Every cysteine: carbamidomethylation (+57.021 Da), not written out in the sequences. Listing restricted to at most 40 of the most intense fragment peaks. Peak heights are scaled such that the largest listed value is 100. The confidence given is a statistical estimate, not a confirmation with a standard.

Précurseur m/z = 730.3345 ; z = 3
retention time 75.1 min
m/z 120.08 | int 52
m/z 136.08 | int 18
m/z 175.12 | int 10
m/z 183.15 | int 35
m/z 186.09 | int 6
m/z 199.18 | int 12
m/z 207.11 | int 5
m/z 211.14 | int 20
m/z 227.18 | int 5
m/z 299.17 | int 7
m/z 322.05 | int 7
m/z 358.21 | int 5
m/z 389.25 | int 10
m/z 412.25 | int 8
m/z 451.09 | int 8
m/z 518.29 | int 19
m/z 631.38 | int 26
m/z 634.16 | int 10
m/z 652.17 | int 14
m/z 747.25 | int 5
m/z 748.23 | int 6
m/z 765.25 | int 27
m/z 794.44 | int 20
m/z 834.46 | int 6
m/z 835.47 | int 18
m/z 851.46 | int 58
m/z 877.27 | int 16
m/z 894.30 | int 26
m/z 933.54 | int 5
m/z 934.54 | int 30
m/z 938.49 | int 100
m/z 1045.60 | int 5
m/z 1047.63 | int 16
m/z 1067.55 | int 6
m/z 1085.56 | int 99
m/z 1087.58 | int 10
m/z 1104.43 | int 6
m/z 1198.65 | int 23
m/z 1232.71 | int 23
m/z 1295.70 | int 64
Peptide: CCESN(+0.98)LEPLFSGYIETLR
Confidence: likely, 80%
Alternatives: something else - unlikely, 20%
Precursor neutral mass: 2187.982 Da
Fragment assignments: 938.49 (y8), 1085.56 (y9), 1295.70 (y11), 851.46 (y7), 120.08 (immonium F), 183.15 (internal-PL-CO), 765.25 (b6), 894.30 (b7), 631.38 (y5), 1198.65 (y10), 211.14 (internal-PL), 794.44 (y6), 518.29 (y4), 136.08 (immonium Y), 877.27 (b7-NH3), 652.17 (b5), 175.12 (y1), 389.25 (y3), 634.16 (b5-H2O), 748.23 (b6-NH3), 1104.43 (b9), 1067.55 (y9-H2O), 358.21 (internal-PLF), 747.25 (b6-H2O)

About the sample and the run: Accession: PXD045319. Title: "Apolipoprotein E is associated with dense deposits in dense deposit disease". The sample analysed here came from Homo sapiens. Conditions of this sample: material: laser-microdissected glomeruli (FFPE kidney biopsy). Digestion: trypsin.